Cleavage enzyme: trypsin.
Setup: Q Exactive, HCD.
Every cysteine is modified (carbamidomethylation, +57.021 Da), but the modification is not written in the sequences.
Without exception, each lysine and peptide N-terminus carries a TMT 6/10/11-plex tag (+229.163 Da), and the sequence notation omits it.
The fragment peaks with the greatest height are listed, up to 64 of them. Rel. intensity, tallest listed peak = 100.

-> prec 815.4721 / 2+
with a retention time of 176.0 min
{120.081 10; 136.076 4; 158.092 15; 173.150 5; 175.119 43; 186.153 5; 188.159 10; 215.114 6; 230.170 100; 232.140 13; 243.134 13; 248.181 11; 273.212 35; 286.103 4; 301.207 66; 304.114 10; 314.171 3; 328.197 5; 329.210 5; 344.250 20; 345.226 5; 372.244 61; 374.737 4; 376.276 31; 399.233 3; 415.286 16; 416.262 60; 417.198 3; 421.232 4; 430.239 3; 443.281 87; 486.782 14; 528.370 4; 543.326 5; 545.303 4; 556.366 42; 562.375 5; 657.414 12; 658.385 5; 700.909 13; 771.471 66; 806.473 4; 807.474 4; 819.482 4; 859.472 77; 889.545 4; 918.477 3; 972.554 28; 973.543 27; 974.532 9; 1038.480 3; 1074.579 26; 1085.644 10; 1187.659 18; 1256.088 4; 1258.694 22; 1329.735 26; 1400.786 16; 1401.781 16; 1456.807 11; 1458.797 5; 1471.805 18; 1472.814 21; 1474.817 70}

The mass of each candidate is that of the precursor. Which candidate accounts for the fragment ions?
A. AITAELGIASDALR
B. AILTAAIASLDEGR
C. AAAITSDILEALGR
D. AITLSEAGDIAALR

AAAITSDILEALGR, candidate C. b and y ions that find a matching peak: 3 for A, 4 for B, 19 for C and 5 for D.

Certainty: very strong, 99%
Fragment matches:
- 158.09: y1-NH3
- 175.12: y1
- 215.11: y2-NH3
- 230.17: cleaved tag
- 232.14: y2
- 243.13: internal-LE
- 273.21: a1
- 286.10: internal-TSD-H2O
- 301.21: b1
- 304.11: internal-TSD
- 314.17: internal-LEA
- 328.20: y3-NH3
- 344.25: a2
- 345.23: y3
- 372.24: b2
- 399.23: y4-NH3
- 415.29: a3
- 416.26: y4
- 417.20: internal-ITSD
- 443.28: b3
- 528.37: a4
- 545.30: y5
- 556.37: b4
- 657.41: b5
- 658.39: y6
- 771.47: y7
- 806.47: prec-H2O^2
- 859.47: b7
- 972.55: b8
- 1074.58: y10
- 1085.64: b9
- 1187.66: y11
- 1258.69: y12
- 1329.74: y13